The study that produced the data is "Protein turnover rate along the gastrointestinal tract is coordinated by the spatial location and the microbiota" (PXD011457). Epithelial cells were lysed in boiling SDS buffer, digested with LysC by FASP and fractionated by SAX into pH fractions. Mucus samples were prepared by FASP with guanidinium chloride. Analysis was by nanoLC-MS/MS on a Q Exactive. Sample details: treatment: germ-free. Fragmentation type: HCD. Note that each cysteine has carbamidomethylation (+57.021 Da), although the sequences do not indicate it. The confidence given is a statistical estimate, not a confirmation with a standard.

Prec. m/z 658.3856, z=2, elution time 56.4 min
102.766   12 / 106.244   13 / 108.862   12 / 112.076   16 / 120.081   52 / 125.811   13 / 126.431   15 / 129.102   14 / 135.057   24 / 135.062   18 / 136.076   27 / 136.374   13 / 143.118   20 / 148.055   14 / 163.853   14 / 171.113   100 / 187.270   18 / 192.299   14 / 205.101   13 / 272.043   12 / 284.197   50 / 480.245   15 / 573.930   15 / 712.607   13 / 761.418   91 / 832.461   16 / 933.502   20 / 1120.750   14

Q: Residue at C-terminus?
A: K = lysine.

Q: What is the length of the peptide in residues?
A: Residues: 13.

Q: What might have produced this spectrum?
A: {"VALVTAPALFDAK": 0.99}

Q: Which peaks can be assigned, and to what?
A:
- b2, 171.113
- y7, 761.418
- Imm-F, 120.081
- b3, 284.197
- y9, 933.502
- a2, 143.118
- y8, 832.461
- y4, 480.245
- y1-H2O, 129.102

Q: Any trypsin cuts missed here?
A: No.

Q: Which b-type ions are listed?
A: b2 and b3.

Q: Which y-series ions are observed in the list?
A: y4, y7, y8 and y9.